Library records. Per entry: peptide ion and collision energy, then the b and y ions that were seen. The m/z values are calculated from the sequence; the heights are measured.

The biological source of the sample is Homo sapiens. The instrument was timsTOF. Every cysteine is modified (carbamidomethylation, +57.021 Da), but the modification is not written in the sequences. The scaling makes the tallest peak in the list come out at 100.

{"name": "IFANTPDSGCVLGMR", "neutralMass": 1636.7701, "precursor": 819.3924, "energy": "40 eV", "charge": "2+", "mz_values": [261.160, 306.159, 332.197, 363.181, 446.240, 476.265, 547.287, 575.333, 735.364, 792.385, 846.399, 879.418, 903.421, 994.444, 1091.497, 1162.520, 1192.545, 1306.588, 1377.625], "intensity_values": [46, 24, 16, 78, 46, 22, 100, 26, 45, 40, 18, 39, 19, 26, 81, 24, 40, 19, 26], "annotation": ["b2", "y2", "b3", "y3", "b4", "y4", "b5", "y5", "y6", "y7", "b8", "y8", "b9", "y9", "y10", "b11", "y11", "y12", "y13"]}

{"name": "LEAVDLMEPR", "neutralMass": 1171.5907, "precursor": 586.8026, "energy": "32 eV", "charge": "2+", "mz_values": [243.134, 272.172, 314.171, 401.214, 532.255, 645.339, 760.366, 859.434, 930.471, 998.486, 1059.514], "intensity_values": [48, 19, 59, 43, 15, 34, 87, 41, 100, 19, 20], "annotation": ["b2", "y2", "b3", "y3", "y4", "y5", "y6", "y7", "y8", "b9", "y9"]}

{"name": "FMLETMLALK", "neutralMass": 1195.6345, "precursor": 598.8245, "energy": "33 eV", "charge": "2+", "mz_values": [260.197, 279.116, 575.359, 676.406, 805.449, 918.533, 1049.573], "intensity_values": [57, 65, 100, 38, 78, 40, 41], "annotation": ["y2", "b2", "y5", "y6", "y7", "y8", "y9"]}